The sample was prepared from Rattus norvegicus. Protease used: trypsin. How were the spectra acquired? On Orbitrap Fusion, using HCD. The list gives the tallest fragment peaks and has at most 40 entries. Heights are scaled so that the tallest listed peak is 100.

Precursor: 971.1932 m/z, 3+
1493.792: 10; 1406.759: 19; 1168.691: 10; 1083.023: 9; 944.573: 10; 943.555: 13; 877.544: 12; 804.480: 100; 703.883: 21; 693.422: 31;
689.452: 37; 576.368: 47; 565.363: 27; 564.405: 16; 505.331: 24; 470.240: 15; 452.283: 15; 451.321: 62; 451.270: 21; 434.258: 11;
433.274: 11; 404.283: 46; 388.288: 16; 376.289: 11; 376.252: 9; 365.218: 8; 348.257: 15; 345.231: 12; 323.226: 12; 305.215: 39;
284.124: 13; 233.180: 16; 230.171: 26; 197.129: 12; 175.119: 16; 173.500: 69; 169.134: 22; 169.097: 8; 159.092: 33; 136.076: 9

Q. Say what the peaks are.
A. y1 = 451.32 | y2 = 565.36 | y3 = 693.42 | y5 = 877.54 | b1 = 404.28 | b2 = 505.33 | b3 = 576.37 | b4 = 689.45 | b5 = 804.48 | b9 = 1168.69 | y10-CH4SO = 1406.76 | y11-CH4SO = 1493.79 | a1 = 376.29 | internal-PA = 169.10 | internal-PV-CO = 169.13 | internal-PV = 197.13 | internal-DPA = 284.12 | internal-PAPV = 365.22 | internal-PVWS = 470.24 | Y immonium = 136.08 | W immonium = 159.09 | tag ion = 305.22

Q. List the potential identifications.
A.
- [+304.2071]-VTAIDPAPVWSPEGYM[+15.9949]ALQNK[+304.2071] (prob. 0.98)

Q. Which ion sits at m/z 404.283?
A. The peak at m/z 404.283 belongs to b1, i.e. the first residue (V), charge 1+.

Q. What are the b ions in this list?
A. b1, b2, b3, b4, b5 and b9.

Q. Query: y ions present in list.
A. y1, y2, y3 and y5.

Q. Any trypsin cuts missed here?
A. Zero missed sites.